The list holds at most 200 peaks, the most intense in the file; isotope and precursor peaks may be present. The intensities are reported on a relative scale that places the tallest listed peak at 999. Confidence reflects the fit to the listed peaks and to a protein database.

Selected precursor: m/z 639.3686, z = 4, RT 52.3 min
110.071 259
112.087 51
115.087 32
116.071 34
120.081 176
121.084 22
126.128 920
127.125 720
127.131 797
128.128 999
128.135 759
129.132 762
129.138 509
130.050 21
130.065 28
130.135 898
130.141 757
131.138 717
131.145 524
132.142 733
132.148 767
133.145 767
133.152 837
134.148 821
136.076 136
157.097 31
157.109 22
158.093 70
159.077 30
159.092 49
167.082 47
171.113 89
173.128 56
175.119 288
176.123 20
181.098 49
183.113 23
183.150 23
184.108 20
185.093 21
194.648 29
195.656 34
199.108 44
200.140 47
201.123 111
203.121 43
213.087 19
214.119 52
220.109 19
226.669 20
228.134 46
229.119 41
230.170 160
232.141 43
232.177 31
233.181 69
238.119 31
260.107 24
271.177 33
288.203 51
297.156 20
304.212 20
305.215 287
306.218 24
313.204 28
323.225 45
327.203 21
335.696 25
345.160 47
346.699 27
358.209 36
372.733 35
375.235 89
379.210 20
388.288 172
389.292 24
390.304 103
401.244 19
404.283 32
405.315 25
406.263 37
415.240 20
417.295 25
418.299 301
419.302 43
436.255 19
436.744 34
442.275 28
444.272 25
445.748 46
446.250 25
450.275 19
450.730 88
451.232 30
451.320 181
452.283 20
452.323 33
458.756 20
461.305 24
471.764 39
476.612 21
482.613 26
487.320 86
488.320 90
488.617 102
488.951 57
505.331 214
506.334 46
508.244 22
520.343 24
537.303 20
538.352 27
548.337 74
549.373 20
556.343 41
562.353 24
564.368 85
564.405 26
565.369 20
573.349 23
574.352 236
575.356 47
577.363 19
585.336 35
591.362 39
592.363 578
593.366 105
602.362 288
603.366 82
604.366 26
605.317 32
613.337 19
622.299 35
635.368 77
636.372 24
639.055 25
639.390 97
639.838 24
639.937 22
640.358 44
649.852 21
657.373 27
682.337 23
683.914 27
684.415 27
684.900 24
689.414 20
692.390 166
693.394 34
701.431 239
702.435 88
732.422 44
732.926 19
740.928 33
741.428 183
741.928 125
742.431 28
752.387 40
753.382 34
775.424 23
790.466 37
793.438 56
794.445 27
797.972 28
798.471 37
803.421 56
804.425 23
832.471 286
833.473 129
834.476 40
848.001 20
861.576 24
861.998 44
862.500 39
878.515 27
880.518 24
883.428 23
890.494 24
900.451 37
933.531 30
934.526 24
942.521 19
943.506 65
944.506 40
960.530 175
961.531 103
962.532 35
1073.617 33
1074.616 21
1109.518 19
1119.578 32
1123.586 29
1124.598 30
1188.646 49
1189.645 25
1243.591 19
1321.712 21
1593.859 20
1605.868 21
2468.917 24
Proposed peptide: (+304.21)-ISSPTGSK(+304.21)DLQMVNISLR [secure, 99%]
PTMs: a TMTpro tag on the N-terminus and a TMTpro tag on K8; Error: +0.3 ppm; Bonds covered: 15 of 17; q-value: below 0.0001; Protein's organism: Homo sapiens; Observed mass: 2553.445 Da
Fragment assignments: 112.087: imm. R-17; 126.128: reporter; 127.125: reporter; 127.131: reporter; 128.128: reporter; 128.135: reporter; 129.132: reporter; 129.138: reporter; 130.135: reporter; 130.141: reporter; 131.138: reporter; 131.145: reporter; 132.142: reporter; 132.148: reporter; 133.145: reporter; 133.152: reporter; 134.148: reporter; 157.097: int. SP-28; 157.109: y1-18; 158.093: y1-17; 159.077: int. TG; 167.082: int. SP-18; 171.113: int. PT-28; 173.128: int. IS-28; 175.119: y1; 176.123: y1 13C; 181.098: int. PT-18; 183.113: int. IS-18; 185.093: int. SP; 199.108: int. PT; 200.140: int. NI-28; 201.123: int. IS; 214.119: int. VN; 228.134: int. NI; 229.119: int. DL; 260.107: int. QM; 271.177: y2-17; 288.203: y2; 305.215: intact tag; 306.218: intact tag 13C; 327.203: int. VNI; 345.160: int. MVN; 358.209: y3-17; 375.235: y3; 390.304: a1; 418.299: b1; 419.302: b1 13C; 471.764: y8-18^2; 487.320: b2-18; 488.320: y4; 505.331: b2; 506.334: b2 13C; 520.343: int. SK(+304.21); 548.337: int. K(+304.21)D; 564.368: a3; 565.369: a3 13C; 574.352: b3-18; 575.356: b3-18 13C; 577.363: int. GSK(+304.21); 585.336: y5-17; 592.363: b3; 593.366: b3 13C; 602.362: y5; 603.366: y5 13C; 604.366: y5 13C2; 635.368: int. SK(+304.21)D; 636.372: int. SK(+304.21)D 13C; 683.914: b8^2; 684.415: b8^2 13C; 689.414: b4; 692.390: int. GSK(+304.21)D; 693.394: int. GSK(+304.21)D 13C; 701.431: y6; 702.435: y6 13C; 732.422: b9-18^2; 732.926: b9-18^2 13C; 741.428: b9^2; 741.928: b9^2 13C; 742.431: b9^2 13C2; 790.466: b5; 797.972: b10^2; 798.471: b10^2 13C; 832.471: y7; 833.473: y7 13C; 834.476: y7 13C2; 861.998: b11^2; 862.500: b11^2 13C; 890.494: int. PTGSK(+304.21)D; 933.531: y14^2; 942.521: y8-18; 943.506: y8-17; 944.506: y8-17 13C; 960.530: y8; 961.531: y8 13C; 962.532: y8 13C2; 1073.617: y9; 1074.616: y9 13C; 1188.646: y10; 1189.645: y10 13C

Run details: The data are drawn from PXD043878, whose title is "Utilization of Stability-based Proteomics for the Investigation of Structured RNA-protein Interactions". The specimen is from Homo sapiens. Peptides were generated by digestion with trypsin. Peptides were fragmented with HCD and the spectra were recorded on Orbitrap Exploris 480.